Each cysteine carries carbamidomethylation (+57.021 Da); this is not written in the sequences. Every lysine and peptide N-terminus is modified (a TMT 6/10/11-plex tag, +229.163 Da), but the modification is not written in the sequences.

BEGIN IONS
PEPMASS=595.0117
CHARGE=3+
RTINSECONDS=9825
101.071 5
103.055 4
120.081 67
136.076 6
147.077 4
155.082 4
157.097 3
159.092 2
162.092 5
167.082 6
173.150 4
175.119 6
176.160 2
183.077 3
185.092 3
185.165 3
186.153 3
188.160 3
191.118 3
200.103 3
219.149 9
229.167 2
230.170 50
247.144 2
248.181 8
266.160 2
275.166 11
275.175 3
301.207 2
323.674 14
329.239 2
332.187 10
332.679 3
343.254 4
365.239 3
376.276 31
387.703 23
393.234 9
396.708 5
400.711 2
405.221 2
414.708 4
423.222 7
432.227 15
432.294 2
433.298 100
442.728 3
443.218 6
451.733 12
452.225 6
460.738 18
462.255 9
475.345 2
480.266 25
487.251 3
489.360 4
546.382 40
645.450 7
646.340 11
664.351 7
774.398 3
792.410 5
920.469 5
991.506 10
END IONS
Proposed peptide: YSPSQAGAFVLGK [99%]
Calculated monoisotopic mass: 1782.0082 Da | Matched intensity: 66% | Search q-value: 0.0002 | Source protein: Heat shock protein 70 (EHUX00137_LOCUS36847, A0A7S3TFW8) | Protein positions: 89-101 | Observed mass: 1782.013 Da | Order not fixed by the main ion series: P3-S4, A6-G7
Peak identities: y2 433.298, Imm-F 120.081, tag ion 230.170, y3 546.382, y1 376.276, b2 480.266, b4-H2O 646.340, b8 991.506, int FV-CO 219.149, b1 393.234, b2-H2O 462.255, y4 645.450, b4 664.351, Imm-Y 136.076, int SP-H2O 167.082, Imm-Q 101.071, b5 792.410, b7 920.469, b5-H2O 774.398, int SP-CO 157.097, int QA 200.103, a1 365.239, int SP 185.092, int FV 247.144

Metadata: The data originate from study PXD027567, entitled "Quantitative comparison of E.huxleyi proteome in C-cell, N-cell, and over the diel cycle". The specimen is from Emiliania huxleyi. The peptides result from digestion with trypsin. MS/MS on Q Exactive HF, fragmentation by HCD.